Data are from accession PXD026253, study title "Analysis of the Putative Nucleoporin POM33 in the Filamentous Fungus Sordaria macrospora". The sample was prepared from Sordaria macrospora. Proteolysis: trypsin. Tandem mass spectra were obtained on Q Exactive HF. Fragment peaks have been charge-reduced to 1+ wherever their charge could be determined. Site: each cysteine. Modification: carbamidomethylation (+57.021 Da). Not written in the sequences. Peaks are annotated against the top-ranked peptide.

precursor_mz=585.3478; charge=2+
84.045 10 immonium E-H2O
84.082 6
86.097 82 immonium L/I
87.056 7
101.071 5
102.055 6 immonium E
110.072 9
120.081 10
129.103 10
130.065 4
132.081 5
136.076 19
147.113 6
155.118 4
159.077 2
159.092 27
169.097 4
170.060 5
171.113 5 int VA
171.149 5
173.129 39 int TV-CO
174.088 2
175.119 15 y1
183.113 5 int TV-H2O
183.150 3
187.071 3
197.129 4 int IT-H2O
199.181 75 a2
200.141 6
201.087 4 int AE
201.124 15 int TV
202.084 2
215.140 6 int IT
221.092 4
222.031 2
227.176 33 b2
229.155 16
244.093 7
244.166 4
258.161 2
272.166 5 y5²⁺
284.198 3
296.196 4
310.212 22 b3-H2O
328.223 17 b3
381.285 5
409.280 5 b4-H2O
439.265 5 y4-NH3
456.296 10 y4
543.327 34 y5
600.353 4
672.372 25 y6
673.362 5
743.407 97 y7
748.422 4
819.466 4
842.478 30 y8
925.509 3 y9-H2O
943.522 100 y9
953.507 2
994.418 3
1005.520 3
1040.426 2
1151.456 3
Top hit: LITVAESPLAR (confident)
Molecular formula: C52H92N14O16 | Calculated mass: 1168.6816 Da | Precursor mass error: -0.4 ppm | Share of listed intensity explained: 75% | Backbone bonds with an ion: 7 of 10 | Protein match: Diterpenoid pyrone biosynthesis cluster protein C (SMACR_01190, A0A8S8ZSW2) | Position in protein: 207-217 | Species: Sordaria macrospora | Order not fixed by the main ion series: P8-A10